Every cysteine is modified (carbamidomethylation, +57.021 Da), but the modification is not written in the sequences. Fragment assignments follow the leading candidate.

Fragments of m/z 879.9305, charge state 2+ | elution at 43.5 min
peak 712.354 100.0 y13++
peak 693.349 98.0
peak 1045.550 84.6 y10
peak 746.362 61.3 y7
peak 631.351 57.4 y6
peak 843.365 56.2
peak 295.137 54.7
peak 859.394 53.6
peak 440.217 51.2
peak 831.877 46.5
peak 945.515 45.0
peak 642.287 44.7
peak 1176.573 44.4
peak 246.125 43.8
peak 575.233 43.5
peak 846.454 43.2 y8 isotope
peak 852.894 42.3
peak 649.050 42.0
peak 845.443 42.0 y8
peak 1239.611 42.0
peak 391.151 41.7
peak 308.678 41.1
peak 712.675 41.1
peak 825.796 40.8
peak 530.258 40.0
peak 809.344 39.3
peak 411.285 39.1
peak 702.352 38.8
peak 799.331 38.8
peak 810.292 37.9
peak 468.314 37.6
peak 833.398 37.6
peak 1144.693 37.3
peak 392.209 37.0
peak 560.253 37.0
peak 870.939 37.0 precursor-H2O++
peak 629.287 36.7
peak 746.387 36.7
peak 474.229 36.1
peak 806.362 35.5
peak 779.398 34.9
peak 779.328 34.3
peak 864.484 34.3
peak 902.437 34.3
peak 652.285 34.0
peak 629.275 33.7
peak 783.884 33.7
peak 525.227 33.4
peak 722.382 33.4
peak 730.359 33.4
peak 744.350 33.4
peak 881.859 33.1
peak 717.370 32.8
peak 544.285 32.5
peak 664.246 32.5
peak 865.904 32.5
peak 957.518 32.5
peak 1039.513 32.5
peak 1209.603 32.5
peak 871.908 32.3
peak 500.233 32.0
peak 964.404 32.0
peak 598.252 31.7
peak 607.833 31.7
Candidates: {"STFSQYTVVDENAVAK": "leaning"}

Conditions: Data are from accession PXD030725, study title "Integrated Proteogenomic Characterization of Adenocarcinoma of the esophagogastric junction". organism=Homo sapiens. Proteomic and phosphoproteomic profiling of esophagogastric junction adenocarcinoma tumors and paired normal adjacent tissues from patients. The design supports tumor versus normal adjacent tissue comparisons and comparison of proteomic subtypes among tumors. Conditions of this sample: material: esophagogastric junction tissue. Proteins were subjected to digestion with trypsin. The instrument was autoflex.